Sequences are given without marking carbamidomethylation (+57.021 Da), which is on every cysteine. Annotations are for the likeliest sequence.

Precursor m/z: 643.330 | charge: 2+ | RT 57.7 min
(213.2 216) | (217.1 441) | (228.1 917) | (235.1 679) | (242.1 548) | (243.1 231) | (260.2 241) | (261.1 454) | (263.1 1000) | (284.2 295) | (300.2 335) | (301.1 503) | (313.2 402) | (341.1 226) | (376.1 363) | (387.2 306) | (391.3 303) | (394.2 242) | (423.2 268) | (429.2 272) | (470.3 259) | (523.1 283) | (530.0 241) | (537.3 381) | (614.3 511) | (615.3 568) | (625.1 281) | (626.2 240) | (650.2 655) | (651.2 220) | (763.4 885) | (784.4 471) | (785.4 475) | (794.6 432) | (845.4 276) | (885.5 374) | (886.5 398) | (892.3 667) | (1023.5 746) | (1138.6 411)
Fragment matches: 260.2 y(2) +IK; 423.2 y(3) +Y; 537.3 y(4) +N; 650.2 y(5) +L; 763.4 y(6) +I; 892.3 y(7) +E; 1023.5 y(8) +M; 1138.6 y(9) +D; 263.1 b(2) +FD; 394.2 b(3) +M; 523.1 b(4) +E; 242.1 y(2)-H2O; 376.1 b(3)-H2O; 845.4 b(7)-H2O; 235.1 a(2); 651.2 y(5) isotope
ID: FDMEILNYIK [99%]
Chemical formula: C60H92N12O17S
Theoretical neutral mass: 1284.6424 Da
Matched intensity: 46%
Cleavages seen: 8 of 9
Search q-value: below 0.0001
Protein match: Cell shape-determining protein Mbl (mbl, P39751)
Residues whose order the peaks leave open: I9-K10

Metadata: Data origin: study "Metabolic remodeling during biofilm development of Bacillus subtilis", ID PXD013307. Organism(s): Bacillus subtilis subsp. subtilis NCIB 3610 = ATCC 6051 = DSM 10. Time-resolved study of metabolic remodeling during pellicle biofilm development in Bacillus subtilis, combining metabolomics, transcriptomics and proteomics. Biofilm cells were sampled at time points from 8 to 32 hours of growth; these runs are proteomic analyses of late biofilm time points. Recorded for this sample: strain: NCIB 3610; material: pellicle biofilm cells; time: 28 h. Cleavage enzyme: trypsin. Fragmentation used: HCD. Fragment masses are of low resolution, good to about 0.5 m/z.